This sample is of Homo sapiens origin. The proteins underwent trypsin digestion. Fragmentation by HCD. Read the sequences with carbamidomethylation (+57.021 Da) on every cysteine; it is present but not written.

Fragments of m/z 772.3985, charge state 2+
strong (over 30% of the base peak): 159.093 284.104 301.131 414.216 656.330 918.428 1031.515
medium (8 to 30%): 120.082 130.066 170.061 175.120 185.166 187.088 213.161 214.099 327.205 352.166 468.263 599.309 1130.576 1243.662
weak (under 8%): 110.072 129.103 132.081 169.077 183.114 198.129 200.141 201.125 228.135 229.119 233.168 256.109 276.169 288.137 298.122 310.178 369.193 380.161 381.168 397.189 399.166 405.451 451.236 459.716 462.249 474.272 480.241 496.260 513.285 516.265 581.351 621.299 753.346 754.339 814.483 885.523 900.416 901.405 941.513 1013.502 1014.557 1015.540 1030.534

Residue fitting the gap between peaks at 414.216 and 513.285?
The observed gap, 99.069, agrees with the residue mass of valine (V), 99.068.

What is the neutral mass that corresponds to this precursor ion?
It comes to 1542.782 Da, via (m/z − 1.00728) × 2.

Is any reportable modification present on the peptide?
Yes, list deamidation on N7.

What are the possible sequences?
  WNLVLFN[Deamidated]GHWTR (99%)

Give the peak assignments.
110.072 [Imm-H]; 120.082 [Imm-F]; 159.093 [Imm-W]; 175.120 [y1]; 185.166 [int(LV-CO)]; 200.141 [int(NL-CO)]; 213.161 [int(LV)]; 228.135 [int(NL)]; 276.169 [y2]; 284.104 [b2-NH3]; 288.137 [int(WT)]; 301.131 [b2]; 327.205 [int(NLV)]; 381.168 [int(GHW)]; 397.189 [b3-NH3]; 414.216 [b3]; 459.716 [y7++]; 462.249 [y3]; 496.260 [b4-NH3]; 513.285 [b4]; 516.265 [y8++]; 599.309 [y4]; 656.330 [y5]; 753.346 [y6-H2O]; 754.339 [y6-NH3]; 900.416 [y7-H2O]; 901.405 [y7-NH3]; 918.428 [y7]; 1013.502 [y8-H2O]; 1031.515 [y8]; 1130.576 [y9]; 1243.662 [y10]

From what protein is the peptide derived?
Calpain-8 (CAPN8, A6NHC0), residues 356 to 367.